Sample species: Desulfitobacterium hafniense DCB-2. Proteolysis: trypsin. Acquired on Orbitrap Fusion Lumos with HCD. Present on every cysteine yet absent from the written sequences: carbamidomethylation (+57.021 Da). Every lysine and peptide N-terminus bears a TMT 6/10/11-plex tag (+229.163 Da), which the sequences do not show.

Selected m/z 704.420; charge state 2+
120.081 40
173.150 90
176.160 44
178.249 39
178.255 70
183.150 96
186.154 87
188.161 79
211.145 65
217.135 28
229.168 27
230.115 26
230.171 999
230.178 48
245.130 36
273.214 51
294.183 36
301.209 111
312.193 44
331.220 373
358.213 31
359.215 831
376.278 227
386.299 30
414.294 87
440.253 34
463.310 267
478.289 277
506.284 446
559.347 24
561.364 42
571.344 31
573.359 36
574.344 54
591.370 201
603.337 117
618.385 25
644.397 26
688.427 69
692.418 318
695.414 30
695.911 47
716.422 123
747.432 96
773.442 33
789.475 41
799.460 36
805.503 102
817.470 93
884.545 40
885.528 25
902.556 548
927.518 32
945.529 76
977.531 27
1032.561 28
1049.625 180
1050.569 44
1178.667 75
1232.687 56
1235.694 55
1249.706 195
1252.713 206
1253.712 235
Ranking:
#1 EFPLTQSK, confident
Molecular formula: C59[13C]8H108N12[15N]2O18
Calculated mass: 1406.8175 Da
Share of listed intensity explained: 76%
Taxon: Desulfitobacterium hafniense
Neutral mass: 1406.825 Da
Termini: one end was not made by the enzyme
Fragment assignments:
120.081: imm(F)
183.150: internal PL-CO
211.145: internal PL
217.135: internal FP-CO
230.115: internal TQ
230.171: cleaved tag
245.130: internal FP
294.183: internal PLT-H2O
312.193: internal PLT
331.220: a1
358.213: internal FPL
359.215: b1
376.278: y1
440.253: internal PLTQ
463.310: y2
478.289: a2
506.284: b2
573.359: y3-H2O
574.344: y3-NH3
591.370: y3
603.337: b3
688.427: a4
692.418: y4
695.414: p-H2O²⁺
695.911: p-NH3²⁺
716.422: b4
789.475: a5
799.460: b5-H2O
805.503: y5
817.470: b5
884.545: y6-H2O
885.528: y6-NH3
902.556: y6
927.518: b6-H2O
945.529: b6
1032.561: b7
1049.625: y7